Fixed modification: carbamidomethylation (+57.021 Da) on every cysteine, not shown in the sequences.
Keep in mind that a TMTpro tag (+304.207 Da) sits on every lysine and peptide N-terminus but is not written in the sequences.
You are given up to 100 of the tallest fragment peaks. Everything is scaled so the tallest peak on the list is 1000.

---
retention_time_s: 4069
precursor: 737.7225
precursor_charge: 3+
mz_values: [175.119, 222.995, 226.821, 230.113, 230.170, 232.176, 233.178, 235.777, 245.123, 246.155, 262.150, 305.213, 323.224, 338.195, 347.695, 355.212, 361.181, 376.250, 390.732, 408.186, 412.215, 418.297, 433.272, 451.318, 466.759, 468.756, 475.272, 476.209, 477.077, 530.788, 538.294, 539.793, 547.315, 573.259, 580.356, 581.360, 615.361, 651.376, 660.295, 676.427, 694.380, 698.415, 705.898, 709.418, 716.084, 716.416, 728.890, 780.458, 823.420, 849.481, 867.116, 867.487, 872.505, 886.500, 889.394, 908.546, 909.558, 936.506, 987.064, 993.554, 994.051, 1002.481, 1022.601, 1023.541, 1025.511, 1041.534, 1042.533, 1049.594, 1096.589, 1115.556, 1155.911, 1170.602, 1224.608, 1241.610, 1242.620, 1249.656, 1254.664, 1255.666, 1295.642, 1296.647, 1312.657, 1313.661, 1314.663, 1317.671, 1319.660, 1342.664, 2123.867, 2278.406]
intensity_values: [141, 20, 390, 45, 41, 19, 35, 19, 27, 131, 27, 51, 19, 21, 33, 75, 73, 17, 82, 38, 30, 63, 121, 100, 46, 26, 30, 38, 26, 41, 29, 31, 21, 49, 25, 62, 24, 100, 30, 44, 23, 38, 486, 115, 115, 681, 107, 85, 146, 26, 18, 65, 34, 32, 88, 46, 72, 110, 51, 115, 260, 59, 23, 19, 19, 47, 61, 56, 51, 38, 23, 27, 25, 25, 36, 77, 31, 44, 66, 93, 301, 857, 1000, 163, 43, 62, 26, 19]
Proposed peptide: IYQASTQILTQSPN[+0.9840]DAR (confidence 0.90)
Modifications: deamidation on N14
Elemental formula: C89[13C]7H156N24[15N]2O33
Precursor mass error: -2.1 ppm
Matched intensity: 14%
Protein: Adventurous gliding motility protein T (aglT, Q6MPL6)
Species: Bdellovibrio bacteriovorus
Measured neutral mass: 2210.146 Da
Residues whose order the peaks leave open: T6-Q7, T10-Q11
Explained peaks: 175.119 is y1, 246.155 is y2, 709.418 is b3, 889.394 is y8, 780.458 is b4, 361.181 is y3, 867.487 is b5, 418.297 is b1, 581.360 is b2, 1002.481 is y9, 1096.589 is b7, 305.213 is cleaved tag, 573.259 is y5, 1115.556 is y10, 476.209 is y4, 660.295 is y6, 849.481 is b5-H2O

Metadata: Digestion enzyme: trypsin. For these measurements the instrument was Orbitrap Fusion Lumos.